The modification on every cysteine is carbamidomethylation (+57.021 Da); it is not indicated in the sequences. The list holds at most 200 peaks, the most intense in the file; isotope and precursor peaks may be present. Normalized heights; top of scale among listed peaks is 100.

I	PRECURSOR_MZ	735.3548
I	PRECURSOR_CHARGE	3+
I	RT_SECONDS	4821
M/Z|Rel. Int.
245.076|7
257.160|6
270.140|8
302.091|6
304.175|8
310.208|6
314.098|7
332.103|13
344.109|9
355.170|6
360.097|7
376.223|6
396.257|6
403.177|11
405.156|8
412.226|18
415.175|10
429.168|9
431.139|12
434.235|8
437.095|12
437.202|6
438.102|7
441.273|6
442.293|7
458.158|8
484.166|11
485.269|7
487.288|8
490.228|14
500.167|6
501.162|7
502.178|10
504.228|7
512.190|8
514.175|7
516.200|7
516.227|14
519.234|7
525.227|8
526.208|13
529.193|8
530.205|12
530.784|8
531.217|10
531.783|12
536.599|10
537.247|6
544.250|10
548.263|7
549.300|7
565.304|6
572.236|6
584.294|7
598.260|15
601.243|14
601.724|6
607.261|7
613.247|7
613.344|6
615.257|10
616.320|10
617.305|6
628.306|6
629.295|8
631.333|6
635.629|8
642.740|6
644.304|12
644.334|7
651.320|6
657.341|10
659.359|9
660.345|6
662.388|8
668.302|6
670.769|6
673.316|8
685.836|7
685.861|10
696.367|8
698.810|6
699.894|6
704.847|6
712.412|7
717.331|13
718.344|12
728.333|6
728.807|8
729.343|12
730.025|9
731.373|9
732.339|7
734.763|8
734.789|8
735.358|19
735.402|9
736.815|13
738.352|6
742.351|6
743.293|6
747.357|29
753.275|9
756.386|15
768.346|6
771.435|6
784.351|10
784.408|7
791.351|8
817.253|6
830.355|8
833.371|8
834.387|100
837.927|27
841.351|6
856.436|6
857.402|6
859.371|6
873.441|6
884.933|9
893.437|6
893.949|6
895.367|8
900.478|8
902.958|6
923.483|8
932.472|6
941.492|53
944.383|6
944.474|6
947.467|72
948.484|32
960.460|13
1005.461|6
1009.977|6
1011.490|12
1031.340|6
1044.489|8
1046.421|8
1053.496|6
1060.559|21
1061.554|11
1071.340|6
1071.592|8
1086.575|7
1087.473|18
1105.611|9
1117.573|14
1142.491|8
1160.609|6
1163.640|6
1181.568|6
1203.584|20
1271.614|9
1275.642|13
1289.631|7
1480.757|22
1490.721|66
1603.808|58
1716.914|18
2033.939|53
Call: VADDEALSEDVLLSMGFHQK (secure)
Mods: none | Molecular formula: C95H150N24O34S | Calculated monoisotopic mass: 2203.0467 Da | Error: -1.9 ppm | Share of listed intensity explained: 32% | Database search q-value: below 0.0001
Fragment annotation:
- y_2-H2O, 257.16
- y_3, 412.23
- internal ADDE, 431.14
- b_5-H2O, 512.19
- b_5, 530.21
- y_9^2, 530.78
- b_6, 601.24
- y_5, 616.32
- precursor-H2O^3, 729.34
- precursor^3, 735.36
- y_6, 747.36
- y_7, 834.39
- y_15^2, 837.93
- y_16-H2O^2, 893.44
- y_8, 947.47
- y_19-NH3^2, 1044.49
- y_9, 1060.56
- y_9 isotope, 1061.55
- y_13, 1490.72
- y_14, 1603.81
- y_18, 2033.94

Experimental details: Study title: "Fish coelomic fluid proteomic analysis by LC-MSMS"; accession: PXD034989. Digestion protease: trypsin. The mass spectrometer was timsTOF Pro.